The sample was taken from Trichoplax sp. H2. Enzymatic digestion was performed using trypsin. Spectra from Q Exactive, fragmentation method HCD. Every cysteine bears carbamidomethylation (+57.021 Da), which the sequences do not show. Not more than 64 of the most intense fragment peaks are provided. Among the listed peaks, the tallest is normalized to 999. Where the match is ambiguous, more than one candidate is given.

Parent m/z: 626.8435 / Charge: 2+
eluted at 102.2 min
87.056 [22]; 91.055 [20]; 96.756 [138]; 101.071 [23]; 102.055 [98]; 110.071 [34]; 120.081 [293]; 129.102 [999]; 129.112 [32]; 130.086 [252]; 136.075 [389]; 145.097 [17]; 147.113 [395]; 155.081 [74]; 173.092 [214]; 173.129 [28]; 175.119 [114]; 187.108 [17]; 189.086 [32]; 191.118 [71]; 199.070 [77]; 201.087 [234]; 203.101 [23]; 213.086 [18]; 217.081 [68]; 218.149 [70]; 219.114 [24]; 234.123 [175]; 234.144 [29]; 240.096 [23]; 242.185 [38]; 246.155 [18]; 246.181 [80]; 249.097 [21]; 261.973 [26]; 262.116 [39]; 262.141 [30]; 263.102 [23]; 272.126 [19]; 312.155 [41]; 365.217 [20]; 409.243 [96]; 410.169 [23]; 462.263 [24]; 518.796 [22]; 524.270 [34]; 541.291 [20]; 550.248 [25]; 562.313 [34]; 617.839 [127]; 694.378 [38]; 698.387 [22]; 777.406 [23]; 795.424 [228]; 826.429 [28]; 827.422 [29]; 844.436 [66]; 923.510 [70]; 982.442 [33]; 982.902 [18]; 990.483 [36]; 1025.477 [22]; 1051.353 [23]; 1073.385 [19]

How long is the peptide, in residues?
It has 11 residues.

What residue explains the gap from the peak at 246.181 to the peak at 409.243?
That is a gap of 163.062, so it matches tyrosine (Y) (residue mass 163.063).

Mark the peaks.
y1 +K = 147.113, y2 +V = 246.181, y3 +Y = 409.243, y4 +D = 524.270, y6 +AV = 694.378, y7 +T = 795.424, y8 +K = 923.510, y8++ = 462.263, y9++ +L = 518.796, y10++ +S = 562.313, b2 +ES = 217.081, b8 = 844.436, y1-H2O = 129.102, y1-NH3 = 130.086, y7-H2O = 777.406, b2-H2O = 199.070, b3-H2O = 312.155, b5-H2O = 541.291, b8-H2O = 826.429, b8-NH3 = 827.422, b9-NH3 = 990.483, a1 = 102.055, a2 = 189.086, precursor-H2O++ = 617.839, internal-TA-CO = 145.097, internal-TA-H2O = 155.081, internal-TA = 173.092, internal-LK = 242.185, Imm-Y = 136.075

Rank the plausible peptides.
#1 ESLKTAVDYVK, near certain

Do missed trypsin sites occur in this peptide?
1 missed, following K4.